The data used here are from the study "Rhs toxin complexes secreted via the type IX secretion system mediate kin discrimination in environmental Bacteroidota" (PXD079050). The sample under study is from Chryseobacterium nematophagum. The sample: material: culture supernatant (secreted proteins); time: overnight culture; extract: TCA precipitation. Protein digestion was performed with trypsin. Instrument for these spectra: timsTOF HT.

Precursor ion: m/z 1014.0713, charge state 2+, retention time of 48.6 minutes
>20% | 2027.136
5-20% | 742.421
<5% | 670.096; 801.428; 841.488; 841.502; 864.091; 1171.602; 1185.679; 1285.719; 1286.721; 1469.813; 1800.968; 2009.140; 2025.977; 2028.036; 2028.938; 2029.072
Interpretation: LISLMGLNTDKVPGVTVNR
Match probability: 0.90
Modifications: none | Molecular formula: C88H155N25O27S | Bond coverage: 4 of 18 | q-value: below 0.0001 | Observed mass: 2026.128 Da
Peaks accounted for:
2027.136: precursor
742.421: y7
841.488: y8
1800.968: y17
1469.813: y14
1286.721: b12 13C
1285.719: b12